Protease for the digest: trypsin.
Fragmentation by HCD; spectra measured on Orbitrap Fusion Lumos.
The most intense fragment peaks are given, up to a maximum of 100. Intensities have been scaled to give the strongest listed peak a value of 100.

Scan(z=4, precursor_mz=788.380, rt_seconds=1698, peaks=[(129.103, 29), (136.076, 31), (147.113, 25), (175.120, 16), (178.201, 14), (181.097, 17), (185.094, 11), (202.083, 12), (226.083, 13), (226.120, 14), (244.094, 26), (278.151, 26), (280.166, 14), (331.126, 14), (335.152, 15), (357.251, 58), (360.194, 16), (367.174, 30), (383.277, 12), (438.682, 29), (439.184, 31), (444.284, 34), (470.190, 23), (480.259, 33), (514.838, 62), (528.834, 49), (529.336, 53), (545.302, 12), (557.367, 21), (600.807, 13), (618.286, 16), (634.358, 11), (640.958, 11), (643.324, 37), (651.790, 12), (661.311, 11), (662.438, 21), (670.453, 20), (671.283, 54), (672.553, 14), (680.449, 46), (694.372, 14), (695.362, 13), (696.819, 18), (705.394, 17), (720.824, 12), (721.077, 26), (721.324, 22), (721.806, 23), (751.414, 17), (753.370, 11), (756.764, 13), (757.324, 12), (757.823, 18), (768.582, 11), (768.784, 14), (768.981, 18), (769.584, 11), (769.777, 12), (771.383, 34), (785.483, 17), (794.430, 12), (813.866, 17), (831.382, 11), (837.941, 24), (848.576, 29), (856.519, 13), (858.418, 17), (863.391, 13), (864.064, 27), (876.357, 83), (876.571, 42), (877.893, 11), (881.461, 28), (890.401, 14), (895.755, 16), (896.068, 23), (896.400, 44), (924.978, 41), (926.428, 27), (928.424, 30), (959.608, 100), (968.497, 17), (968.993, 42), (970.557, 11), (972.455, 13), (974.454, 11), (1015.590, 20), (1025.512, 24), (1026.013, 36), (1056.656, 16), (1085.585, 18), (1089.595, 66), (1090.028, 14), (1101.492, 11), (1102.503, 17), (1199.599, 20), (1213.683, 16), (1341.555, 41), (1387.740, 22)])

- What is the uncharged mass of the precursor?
  The m/z less the proton mass (1.00728), all multiplied by 4, is 3149.491 Da.

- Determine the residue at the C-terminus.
  K, that is, lysine.

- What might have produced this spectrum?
  #1 TQHLYQSNENSSSSSIC[Propionamide]KDNADLLSPLK - fairly confident

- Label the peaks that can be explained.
  129.103 -> y1-H2O, 136.076 -> immonium Y, 147.113 -> y1, 331.126 -> int. SNE, 357.251 -> y3, 367.174 -> b3, 444.284 -> y4, 480.259 -> b4, 557.367 -> y5, 643.324 -> b5, 651.790 -> b11++, 670.453 -> y6, 694.372 -> y12++, 753.370 -> b6-H2O, 771.383 -> b6, 785.483 -> y7, 794.430 -> y14++, 837.941 -> y15++, 856.519 -> y8, 858.418 -> b7, 881.461 -> y16++, 924.978 -> y17++, 968.497 -> y18++, 970.557 -> y9, 972.455 -> b8, 1025.512 -> y19++, 1026.013 -> y19++ isotope, 1085.585 -> y10, 1090.028 -> y20++, 1101.492 -> b9, 1213.683 -> y11, 1387.740 -> y12